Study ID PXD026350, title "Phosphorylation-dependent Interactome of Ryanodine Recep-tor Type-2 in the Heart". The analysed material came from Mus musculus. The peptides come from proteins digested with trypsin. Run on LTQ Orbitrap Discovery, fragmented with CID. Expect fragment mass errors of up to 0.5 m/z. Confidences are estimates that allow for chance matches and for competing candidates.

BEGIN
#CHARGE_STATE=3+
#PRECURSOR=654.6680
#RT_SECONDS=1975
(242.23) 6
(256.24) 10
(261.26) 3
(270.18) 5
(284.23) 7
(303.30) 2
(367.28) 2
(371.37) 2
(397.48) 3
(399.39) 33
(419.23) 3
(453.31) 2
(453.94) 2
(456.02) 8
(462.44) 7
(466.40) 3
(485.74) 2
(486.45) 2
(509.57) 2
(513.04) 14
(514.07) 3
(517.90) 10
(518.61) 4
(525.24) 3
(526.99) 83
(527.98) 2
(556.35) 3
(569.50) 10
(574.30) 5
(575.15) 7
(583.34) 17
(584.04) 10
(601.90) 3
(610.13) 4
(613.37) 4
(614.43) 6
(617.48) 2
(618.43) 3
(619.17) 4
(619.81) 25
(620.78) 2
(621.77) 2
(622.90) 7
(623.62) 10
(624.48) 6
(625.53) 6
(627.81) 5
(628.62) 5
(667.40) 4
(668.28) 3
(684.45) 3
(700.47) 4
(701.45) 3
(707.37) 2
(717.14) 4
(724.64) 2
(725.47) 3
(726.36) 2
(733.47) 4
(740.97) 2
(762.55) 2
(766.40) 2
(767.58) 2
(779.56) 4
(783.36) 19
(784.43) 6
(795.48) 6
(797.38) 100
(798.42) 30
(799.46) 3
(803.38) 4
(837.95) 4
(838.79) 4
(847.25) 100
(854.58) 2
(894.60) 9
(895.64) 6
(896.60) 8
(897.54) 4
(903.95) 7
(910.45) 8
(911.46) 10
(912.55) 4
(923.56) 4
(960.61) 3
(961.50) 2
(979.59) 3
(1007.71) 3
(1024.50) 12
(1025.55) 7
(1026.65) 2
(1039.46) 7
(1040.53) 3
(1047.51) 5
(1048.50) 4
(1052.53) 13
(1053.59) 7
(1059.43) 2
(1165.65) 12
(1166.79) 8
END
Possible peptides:
#1 (cam)-VLSRPNAQELPSM(ox)YQR (confidence 80%)
Ion assignments:
m/z 242.23: a2
m/z 270.18: b2
m/z 399.39: y6^2
m/z 456.02: y7^2
m/z 517.90: b9-H2O^2
m/z 526.99: b9^2
m/z 583.34: b10^2
m/z 613.37: y4
m/z 619.81: y10^2
m/z 707.37: b6-NH3
m/z 795.48: b7
m/z 797.38: y6
m/z 798.42: y6 M+1
m/z 803.38: y13^2
m/z 847.25: y14^2
m/z 894.60: b15^2 or y15-H2O^2
m/z 910.45: y7
m/z 923.56: b8
m/z 1039.46: y8
m/z 1040.53: y8 M+1
m/z 1052.53: b9
m/z 1053.59: b9 M+1
m/z 1165.65: b10
m/z 1166.79: b10 M+1